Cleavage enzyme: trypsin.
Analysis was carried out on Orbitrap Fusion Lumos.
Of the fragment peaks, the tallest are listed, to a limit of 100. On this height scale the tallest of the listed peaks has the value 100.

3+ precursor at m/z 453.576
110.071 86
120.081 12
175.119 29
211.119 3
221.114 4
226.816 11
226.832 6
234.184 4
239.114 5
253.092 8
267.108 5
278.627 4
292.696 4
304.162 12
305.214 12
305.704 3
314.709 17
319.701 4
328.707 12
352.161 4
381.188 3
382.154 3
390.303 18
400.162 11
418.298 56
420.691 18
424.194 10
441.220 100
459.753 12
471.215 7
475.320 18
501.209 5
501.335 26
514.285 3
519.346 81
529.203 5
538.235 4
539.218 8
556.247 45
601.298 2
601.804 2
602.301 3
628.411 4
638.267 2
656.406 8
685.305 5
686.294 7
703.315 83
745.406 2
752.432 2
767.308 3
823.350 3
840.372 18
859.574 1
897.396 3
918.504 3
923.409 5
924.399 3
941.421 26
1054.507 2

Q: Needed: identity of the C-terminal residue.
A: R = arginine.

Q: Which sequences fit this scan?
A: (tmtpro)-ITHFDHER
Confidence in the match: almost certain

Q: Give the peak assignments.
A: 441.220: y_3; 110.071: immonium H; 703.315: y_5; 519.346: b_2; 418.298: b_1; 556.247: y_4; 175.119: y_1; 501.335: b_2-18; 941.421: y_7; 840.372: y_6; 390.303: a_1; 420.691: y_6(2+); 328.707: b_3(2+); 120.081: immonium F; 305.214: tag ion; 304.162: y_2; 459.753: b_5(2+); 400.162: int HFD; 424.194: y_3-17; 253.092: int DH; 539.218: y_4-17; 656.406: b_3; 686.294: y_5-17; 471.215: y_7(2+); 685.305: y_5-18; 239.114: int TH; 529.203: int FDHE; 267.108: int HE; 923.409: y_7-18; 501.209: int THFD; 319.701: b_3-18(2+); 628.411: a_3; 278.627: y_4(2+); 352.161: y_5(2+); 221.114: y_3(2+); 538.235: y_4-18; 211.119: int TH-28; 918.504: b_5; 924.399: y_7-17; 823.350: y_6-17

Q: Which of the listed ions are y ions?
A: y1, y2, y3, y4, y5, y6 and y7.

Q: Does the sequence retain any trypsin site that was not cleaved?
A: Zero missed sites.

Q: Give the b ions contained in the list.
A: b1, b2, b3 and b5.

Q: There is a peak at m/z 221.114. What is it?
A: Identity of m/z 221.114: y_3(2+) - the last 3 residues (HER), charge 2+.